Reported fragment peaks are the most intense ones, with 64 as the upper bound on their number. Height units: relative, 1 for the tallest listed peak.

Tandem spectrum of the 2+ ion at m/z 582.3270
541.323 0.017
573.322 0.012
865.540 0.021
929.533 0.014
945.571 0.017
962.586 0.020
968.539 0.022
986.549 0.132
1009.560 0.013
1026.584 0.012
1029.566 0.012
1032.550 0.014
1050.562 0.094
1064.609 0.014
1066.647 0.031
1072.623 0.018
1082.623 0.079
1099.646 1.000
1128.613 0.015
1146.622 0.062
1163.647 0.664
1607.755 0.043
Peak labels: 929.53 (y_7) | 1026.58 (y_8 +P) | 1032.55 (b_8) | 865.54 (y_7-CH4SO) | 962.59 (y_8-CH4SO) | 1009.56 (y_8-NH3) | 573.32 (parent-H2O++) | 1163.65 (parent)
Top hit: HPRM[+15.9949]PLQRL
How sure: 90%
Elemental formula: C50H86N18O12S
Precursor mass error: +0.1 ppm
Intensity explained: 33%
Bonds covered: 3 of 8
Source protein: RING finger protein 44 (RNF44, Q7L0R7)
Protein's organism: Homo sapiens
Neutral mass: 1162.639 Da

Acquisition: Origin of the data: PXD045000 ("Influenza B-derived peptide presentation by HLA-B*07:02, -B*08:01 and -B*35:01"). The material is from Homo sapiens. The sample: strain: C1R.B*07:02; material: B-lymphoblastoid cells; genotype: transfected with HLA-B*07:02; treatment: uninfected; extract: HLA class I peptides immunopurified with W6/32 antibody; fraction: pool 7. Prep note: protease digestion skipped. Data acquired on Q Exactive.